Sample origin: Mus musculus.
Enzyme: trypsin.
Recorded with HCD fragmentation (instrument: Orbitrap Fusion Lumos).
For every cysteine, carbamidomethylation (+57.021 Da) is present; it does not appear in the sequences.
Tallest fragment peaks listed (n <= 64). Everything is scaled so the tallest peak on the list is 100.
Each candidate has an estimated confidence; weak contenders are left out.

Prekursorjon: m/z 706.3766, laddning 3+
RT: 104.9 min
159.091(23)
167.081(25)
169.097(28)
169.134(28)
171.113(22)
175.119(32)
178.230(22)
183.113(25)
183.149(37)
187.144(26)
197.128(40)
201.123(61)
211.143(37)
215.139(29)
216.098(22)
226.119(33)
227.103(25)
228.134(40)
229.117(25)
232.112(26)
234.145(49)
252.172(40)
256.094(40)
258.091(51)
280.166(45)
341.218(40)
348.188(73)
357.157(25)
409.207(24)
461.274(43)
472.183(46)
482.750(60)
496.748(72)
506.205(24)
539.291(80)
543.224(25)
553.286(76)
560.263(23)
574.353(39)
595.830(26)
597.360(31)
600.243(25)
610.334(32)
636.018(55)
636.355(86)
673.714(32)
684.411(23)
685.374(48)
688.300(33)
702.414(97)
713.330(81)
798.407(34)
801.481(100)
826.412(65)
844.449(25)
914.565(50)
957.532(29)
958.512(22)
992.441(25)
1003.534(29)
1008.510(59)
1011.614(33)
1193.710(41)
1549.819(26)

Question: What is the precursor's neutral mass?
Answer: Take the m/z, subtract 1.00728, multiply what remains by 3, and you get 2116.108 Da.

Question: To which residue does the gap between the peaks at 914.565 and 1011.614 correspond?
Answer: Observed 97.049, residue mass 97.053, matched to proline (P).

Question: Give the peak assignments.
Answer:
- y2, 234.145
- y3, 348.188
- y4, 461.274
- y5, 574.353
- y6, 702.414
- y7, 801.481
- y8, 914.565
- y9, 1011.614
- b2, 211.143
- b7, 713.330
- b8, 826.412
- y6-18, 684.411
- y11-98, 1193.710
- y11-98(2+), 597.360
- b10-98, 1008.510
- a2, 183.149
- precursor-98(3+), 673.714
- internal-LVQ, 341.218
- internal-PCV, 357.157
- internal-PCVD, 472.183
- internal-PCVDA, 543.224
- internal-PCVDAG, 600.243

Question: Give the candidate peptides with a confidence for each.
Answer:
1. IPCVDAGLIS(+79.97)PLVQLLNSK: very high, 99%

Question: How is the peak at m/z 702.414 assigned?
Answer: m/z 702.414 is labelled y6, which refers to the last 6 residues (QLLNSK), charge 1+.